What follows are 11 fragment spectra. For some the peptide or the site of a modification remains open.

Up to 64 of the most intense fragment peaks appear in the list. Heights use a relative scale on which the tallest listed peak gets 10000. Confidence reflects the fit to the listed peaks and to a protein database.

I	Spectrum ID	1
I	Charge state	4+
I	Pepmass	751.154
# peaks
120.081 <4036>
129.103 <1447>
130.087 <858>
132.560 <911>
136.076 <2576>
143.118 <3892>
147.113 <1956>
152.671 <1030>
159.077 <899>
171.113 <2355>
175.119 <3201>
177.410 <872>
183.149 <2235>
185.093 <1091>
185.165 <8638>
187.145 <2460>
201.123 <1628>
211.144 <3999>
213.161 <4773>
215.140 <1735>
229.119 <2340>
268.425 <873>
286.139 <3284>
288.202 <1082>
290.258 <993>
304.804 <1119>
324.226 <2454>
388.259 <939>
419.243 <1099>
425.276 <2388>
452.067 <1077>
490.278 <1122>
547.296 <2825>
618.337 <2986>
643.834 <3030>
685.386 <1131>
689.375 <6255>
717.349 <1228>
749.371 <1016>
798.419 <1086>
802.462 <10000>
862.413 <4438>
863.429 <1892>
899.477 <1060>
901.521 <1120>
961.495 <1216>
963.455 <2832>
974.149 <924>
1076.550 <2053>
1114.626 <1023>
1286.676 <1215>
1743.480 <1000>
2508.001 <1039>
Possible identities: not identified

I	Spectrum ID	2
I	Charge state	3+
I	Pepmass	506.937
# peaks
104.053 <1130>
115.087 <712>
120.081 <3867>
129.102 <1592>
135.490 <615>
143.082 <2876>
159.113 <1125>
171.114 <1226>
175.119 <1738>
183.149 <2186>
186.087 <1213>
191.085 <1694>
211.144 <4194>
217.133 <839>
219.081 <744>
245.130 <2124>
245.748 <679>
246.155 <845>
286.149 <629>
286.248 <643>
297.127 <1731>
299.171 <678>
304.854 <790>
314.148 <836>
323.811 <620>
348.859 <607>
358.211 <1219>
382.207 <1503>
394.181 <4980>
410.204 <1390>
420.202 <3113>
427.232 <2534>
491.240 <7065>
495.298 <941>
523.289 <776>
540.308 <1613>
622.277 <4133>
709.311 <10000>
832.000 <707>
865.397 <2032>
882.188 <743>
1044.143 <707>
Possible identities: unassigned

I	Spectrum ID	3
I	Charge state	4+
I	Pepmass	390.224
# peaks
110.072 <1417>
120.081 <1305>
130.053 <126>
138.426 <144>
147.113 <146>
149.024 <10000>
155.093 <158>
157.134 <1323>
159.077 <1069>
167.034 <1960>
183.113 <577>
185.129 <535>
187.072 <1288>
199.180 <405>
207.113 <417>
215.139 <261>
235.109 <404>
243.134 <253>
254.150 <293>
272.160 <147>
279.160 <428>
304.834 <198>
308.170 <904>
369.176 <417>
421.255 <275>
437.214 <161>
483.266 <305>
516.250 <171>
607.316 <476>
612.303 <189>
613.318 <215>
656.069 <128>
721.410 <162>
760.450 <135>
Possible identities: {"AVHLADLLLEAAGHK": 0.90}
Matched intensity: 14%
Cleavages seen: 6 of 14
Fragment assignments: {"110.072": "imm. H", "147.113": "y1", "308.170": "b3", "421.255": "b4", "483.266": "y5", "607.316": "b6", "612.303": "y6"}

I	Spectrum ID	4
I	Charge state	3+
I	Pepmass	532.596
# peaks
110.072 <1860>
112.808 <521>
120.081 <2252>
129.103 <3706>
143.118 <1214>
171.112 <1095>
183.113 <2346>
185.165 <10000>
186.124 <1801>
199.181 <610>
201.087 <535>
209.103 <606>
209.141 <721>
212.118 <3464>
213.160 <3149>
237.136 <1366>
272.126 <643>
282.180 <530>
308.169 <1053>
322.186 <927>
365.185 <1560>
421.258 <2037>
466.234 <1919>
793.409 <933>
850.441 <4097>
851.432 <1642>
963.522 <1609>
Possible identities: {"VIQMENDSQKFEK": 0.35, "other": 0.65}
Fragment assignments: {"120.081": "imm. F", "129.103": "y1-H2O", "185.165": "a2", "212.118": "y3++", "213.160": "b2"}

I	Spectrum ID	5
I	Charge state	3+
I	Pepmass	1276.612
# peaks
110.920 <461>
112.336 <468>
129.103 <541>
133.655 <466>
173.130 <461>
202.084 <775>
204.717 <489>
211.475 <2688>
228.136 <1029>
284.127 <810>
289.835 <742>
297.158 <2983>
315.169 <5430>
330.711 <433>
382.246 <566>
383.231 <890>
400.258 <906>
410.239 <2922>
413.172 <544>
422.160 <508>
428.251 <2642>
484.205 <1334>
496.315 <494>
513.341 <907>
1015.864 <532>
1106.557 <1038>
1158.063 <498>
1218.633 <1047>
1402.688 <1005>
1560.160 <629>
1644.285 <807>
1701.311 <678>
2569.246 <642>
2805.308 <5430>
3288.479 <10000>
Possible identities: {"LNSLLPADEAPEYTEGYEGFYHLLSIQGDVEETK": 0.60, "other": 0.40}
Fragment assignments: {"129.103": "y1-H2O", "228.136": "b2", "297.158": "b3-H2O", "315.169": "b3", "400.258": "a4", "410.239": "b4-H2O", "428.251": "b4", "484.205": "int PADEA", "1218.633": "y11"}

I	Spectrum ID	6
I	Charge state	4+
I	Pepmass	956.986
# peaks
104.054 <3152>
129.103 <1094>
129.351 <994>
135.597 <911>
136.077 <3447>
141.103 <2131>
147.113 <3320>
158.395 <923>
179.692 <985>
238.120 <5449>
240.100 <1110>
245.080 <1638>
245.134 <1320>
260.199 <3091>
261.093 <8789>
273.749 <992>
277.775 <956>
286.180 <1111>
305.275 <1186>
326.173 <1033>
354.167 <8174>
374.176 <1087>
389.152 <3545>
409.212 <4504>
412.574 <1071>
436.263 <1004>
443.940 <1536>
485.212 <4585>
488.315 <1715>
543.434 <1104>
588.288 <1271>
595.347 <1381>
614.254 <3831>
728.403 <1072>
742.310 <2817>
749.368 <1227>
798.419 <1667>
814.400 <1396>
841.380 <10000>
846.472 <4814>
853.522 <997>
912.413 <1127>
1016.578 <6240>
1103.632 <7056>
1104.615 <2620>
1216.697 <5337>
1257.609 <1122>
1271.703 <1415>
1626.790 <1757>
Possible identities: {"[-17.0265]-QEIMEQVAPLGPAYQAGTMAGNPASILSGIAC[+71.0371]LEVLK": 0.90}
Fragment assignments: {"104.054": "imm. M", "129.103": "y1-H2O", "136.077": "imm. Y", "147.113": "y1", "245.134": "int IM", "260.199": "y2", "261.093": "int ME", "326.173": "a3", "354.167": "b3", "374.176": "int EIM", "389.152": "int MEQ", "485.212": "b4", "488.315": "y4", "614.254": "b5", "742.310": "b6", "841.380": "b7", "846.472": "y7", "912.413": "b8", "1016.578": "y9", "1103.632": "y10", "1216.697": "y11"}

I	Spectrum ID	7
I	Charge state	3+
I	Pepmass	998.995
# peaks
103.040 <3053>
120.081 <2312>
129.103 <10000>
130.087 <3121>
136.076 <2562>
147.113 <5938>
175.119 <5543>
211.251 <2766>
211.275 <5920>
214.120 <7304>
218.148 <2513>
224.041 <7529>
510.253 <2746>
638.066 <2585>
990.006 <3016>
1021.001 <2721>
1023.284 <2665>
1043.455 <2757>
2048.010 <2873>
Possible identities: no peptide assigned

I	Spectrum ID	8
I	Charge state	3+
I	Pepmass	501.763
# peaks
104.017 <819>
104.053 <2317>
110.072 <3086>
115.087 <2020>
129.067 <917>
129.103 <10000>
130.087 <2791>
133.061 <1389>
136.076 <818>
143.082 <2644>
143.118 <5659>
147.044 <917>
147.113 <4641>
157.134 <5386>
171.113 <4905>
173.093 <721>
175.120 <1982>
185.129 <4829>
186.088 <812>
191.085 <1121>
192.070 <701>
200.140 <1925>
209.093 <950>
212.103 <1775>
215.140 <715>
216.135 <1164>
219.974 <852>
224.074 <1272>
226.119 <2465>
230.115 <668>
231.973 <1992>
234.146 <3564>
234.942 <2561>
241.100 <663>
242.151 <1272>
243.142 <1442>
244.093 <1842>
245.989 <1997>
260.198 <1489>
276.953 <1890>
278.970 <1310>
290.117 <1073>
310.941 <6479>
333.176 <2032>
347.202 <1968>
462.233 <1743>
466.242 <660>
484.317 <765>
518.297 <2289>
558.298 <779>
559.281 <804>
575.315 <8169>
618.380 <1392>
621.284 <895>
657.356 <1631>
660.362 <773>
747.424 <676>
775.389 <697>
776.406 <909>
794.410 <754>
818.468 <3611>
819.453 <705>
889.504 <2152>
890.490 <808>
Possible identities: unknown

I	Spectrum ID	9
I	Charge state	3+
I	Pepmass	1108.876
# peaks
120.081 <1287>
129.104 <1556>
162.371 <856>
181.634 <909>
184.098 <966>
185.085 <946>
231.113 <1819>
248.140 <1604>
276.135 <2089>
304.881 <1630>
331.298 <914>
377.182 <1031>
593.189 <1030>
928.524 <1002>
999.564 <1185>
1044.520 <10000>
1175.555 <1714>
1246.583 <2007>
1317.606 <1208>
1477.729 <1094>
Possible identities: unknown

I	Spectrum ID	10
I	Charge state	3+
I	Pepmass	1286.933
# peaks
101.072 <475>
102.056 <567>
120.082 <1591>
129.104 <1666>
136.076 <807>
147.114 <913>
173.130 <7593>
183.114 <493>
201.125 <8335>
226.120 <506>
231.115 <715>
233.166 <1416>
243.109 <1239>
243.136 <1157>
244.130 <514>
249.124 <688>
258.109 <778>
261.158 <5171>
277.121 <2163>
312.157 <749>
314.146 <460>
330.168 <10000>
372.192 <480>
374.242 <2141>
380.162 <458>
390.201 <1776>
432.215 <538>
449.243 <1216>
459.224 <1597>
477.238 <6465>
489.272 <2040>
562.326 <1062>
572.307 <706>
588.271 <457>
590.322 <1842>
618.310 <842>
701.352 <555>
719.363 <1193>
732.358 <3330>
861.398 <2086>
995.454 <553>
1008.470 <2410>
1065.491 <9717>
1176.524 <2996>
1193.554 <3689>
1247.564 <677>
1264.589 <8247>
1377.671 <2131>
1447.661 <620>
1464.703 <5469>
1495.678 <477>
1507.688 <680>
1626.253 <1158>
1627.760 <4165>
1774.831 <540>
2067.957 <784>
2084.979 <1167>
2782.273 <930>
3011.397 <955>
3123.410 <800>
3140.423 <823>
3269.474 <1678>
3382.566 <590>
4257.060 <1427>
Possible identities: {"SLEFIEQTEGNWHSIANQFYSLAQGFENEDINK": 0.99}
Matched intensity: 92%
Cleavages seen: 21 of 32
Fragment assignments: {"101.072": "imm. Q", "102.056": "imm. E", "120.082": "imm. F", "129.104": "y1-H2O", "136.076": "imm. Y", "147.114": "y1", "173.130": "a2", "183.114": "b2-H2O", "201.125": "b2", "243.109": "int NQ", "243.136": "int LE", "244.130": "y2-NH3", "249.124": "int EF-CO", "258.109": "int EQ", "261.158": "y2", "277.121": "int EF", "312.157": "b3-H2O", "314.146": "int ANQ", "330.168": "b3", "374.242": "y3", "449.243": "a4", "459.224": "b4-H2O", "477.238": "b4", "489.272": "y4", "562.326": "a5", "572.307": "b5-H2O", "588.271": "y10-H2O++", "590.322": "b5", "618.310": "y5", "701.352": "b6-H2O", "719.363": "b6", "732.358": "y6", "861.398": "y7", "1008.470": "y8", "1065.491": "y9", "1176.524": "y10-NH3", "1193.554": "y10", "1247.564": "y11-NH3", "1264.589": "y11", "1377.671": "y12", "1464.703": "y13", "1626.253": "y28-H2O++", "1627.760": "y14", "1774.831": "y15", "2067.957": "b18-NH3", "2084.979": "b18", "2782.273": "y24", "3123.410": "y27-NH3", "3140.423": "y27", "3269.474": "y28", "3382.566": "y29"}

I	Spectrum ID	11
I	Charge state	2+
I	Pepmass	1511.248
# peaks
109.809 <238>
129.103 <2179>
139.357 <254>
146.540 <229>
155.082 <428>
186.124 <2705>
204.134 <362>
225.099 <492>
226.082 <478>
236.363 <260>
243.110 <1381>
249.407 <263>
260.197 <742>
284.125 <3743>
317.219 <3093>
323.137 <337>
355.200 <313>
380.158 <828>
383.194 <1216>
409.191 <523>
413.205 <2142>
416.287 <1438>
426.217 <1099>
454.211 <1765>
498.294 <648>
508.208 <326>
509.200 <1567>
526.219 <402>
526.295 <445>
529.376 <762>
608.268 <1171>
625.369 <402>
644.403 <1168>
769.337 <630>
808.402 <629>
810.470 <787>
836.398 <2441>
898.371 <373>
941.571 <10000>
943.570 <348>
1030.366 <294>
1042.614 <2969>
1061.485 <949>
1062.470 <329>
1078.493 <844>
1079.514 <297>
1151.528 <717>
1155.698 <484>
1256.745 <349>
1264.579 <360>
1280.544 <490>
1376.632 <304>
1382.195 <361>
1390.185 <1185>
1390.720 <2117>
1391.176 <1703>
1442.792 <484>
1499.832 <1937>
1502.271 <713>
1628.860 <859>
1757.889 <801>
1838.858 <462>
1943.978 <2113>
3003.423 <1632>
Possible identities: {"[-17.0265]-QNPGEVC[+71.0371]PAKWEEGGETLTPSLDLVGKI": 0.90}
Fragment assignments: {"155.082": "int PG", "186.124": "int GK", "226.082": "b2", "260.197": "y2", "284.125": "int PGE", "317.219": "y3", "323.137": "b3", "380.158": "b4", "383.194": "int PGEV", "413.205": "int PSLD", "416.287": "y4", "509.200": "b5", "529.376": "y5", "608.268": "b6", "644.403": "y6", "941.571": "y9", "1042.614": "y10", "1078.493": "b10", "1155.698": "y11", "1256.745": "y12", "1264.579": "b11", "1390.185": "y26-NH3++", "1499.832": "y15", "1628.860": "y16", "1943.978": "y18"}

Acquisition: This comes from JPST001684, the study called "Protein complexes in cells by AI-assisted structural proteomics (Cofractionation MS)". The sample analysed here came from Bacillus subtilis subsp. subtilis str. 168. The protein sample was treated with trypsin for digestion. Run on Q Exactive.